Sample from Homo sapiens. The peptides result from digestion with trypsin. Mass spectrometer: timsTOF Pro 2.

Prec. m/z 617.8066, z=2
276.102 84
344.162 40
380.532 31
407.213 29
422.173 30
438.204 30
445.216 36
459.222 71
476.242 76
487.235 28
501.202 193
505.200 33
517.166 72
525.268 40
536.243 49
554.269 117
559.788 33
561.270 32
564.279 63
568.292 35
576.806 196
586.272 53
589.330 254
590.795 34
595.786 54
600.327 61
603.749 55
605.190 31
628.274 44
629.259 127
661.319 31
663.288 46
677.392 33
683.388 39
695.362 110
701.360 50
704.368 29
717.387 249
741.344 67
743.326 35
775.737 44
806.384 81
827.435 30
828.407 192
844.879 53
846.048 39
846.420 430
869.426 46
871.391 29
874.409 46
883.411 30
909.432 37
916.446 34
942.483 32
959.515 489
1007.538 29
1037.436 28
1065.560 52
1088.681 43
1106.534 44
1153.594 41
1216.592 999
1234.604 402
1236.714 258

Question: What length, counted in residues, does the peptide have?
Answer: 10 residues in total.

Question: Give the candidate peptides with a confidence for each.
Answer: QM(ox)IEQLQNSK [secure, 99%]

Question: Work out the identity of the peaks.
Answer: {"276.102": "b2", "459.222": "y4-NH3", "476.242": "y4", "501.202": "b4-NH3", "589.330": "y5", "628.274": "b5-H2O", "629.259": "b5-NH3", "717.387": "y6", "828.407": "y7-H2O", "846.420": "y7", "869.426": "b7-H2O", "942.483": "y8-NH3", "959.515": "y8", "1106.534": "y9", "1234.604": "parent"}

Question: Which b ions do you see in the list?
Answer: b2.